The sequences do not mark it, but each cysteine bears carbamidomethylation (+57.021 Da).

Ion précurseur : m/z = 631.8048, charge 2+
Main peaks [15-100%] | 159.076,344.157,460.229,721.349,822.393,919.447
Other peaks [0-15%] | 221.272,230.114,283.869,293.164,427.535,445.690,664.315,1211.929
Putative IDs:
1. TGANPTGGTGTSGGK (prob. 90%)
Elemental formula: C49H83N17O22
Theoretical neutral mass: 1261.5899 Da
Bonds covered: 5 of 14
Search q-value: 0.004
Protein match: Uncharacterized protein (RvY_18233, A0A1D1W507)
Organism: Ramazzottius varieornatus
Termini: one end was not made by the enzyme
Residues whose order the peaks leave open: T1-G2, G7-K15
Peak assignments: 721.349 (y9) | 822.393 (y10) | 919.447 (y11) | 460.229 (y11++) | 159.076 (b2) | 230.114 (b3) | 344.157 (b4)

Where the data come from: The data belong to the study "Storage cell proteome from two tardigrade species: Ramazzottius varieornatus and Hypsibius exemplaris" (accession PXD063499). The study's record names Ramazzottius varieornatus and Hypsibius exemplaris. Experimental condition: material: storage cells; treatment: starved 48 h. Digestion: trypsin. Acquisition details: instrument Orbitrap Exploris 480, fragmentation HCD.